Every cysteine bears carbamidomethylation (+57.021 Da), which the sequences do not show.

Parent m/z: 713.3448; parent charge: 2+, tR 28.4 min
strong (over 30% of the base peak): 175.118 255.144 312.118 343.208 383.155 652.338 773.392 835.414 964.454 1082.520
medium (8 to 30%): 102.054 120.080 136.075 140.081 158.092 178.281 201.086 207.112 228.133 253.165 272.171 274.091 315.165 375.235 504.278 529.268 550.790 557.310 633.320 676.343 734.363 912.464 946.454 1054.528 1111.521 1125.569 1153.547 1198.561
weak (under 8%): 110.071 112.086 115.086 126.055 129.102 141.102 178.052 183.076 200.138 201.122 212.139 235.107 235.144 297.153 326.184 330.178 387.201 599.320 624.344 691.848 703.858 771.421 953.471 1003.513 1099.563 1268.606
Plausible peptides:
1. GGLSFETTEESLR (0.99)
Modifications: none
Chemical formula: C60H96N16O24
Error: -2.3 ppm
Share of listed intensity explained: 31%
Cleavages seen: 9 of 12
Protein: Heterogeneous nuclear ribonucleoproteins A2/B1 (HNRNPA2B1, P22626)
Species: Homo sapiens
Neutral mass: 1424.675 Da
Termini: one end was not made by the enzyme
Explained peaks: y7 835.414, y8 964.454, y1 175.118, y9 1111.521, y6 734.363, y4 504.278, y5 633.320, F immonium 120.080, y10 1198.561, y3 375.235, b3 228.133, y8-H2O 946.454, b4 315.165, E immonium 102.054, y1-NH3 158.092, b4-H2O 297.153, a3 200.138, R-NH3 immonium 112.086

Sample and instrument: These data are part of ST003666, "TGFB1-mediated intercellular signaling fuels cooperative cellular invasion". Species: Homo sapiens. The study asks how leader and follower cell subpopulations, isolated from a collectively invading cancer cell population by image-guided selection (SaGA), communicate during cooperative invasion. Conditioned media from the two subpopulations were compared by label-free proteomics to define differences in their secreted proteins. The sample: material: conditioned medium; strain: follower subpopulation. Cleaved with trypsin. The peptide ions were fragmented by HCD; the mass spectrometer was Thermo Orbitrap Fusion Lumos Tribrid.